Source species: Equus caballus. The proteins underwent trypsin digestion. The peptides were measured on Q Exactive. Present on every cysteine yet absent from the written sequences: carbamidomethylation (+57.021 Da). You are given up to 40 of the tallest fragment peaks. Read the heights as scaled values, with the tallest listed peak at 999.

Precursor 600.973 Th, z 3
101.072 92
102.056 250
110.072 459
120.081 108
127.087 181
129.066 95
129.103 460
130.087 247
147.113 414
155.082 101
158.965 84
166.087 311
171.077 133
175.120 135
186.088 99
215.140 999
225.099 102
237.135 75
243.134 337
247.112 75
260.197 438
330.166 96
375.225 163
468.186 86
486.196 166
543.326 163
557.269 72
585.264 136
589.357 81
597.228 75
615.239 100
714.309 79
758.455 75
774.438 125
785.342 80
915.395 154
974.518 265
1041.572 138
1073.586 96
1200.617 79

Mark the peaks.
147.113 -> y1, 260.197 -> y2, 375.225 -> y3, 589.357 -> y5, 774.438 -> y7, 974.518 -> y9, 1073.586 -> y10, 243.134 -> b2, 330.166 -> b3, 129.103 -> y1-H2O, 130.087 -> y1-NH3, 215.140 -> a2, 186.088 -> int GQ, 225.099 -> int SH, 237.135 -> int HV, 101.072 -> Q immonium, 102.056 -> E immonium, 110.072 -> H immonium

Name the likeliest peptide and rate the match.
IESSSSHVAEGQTLDLK (prob. 99%)

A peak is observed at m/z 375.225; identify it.
Peak at m/z 375.225, assigned y3: the last 3 residues (DLK), charge 1+.

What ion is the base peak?
The identity of the m/z 215.140 peak is a2: the first 2 residues (IE), charge 1+, minus CO.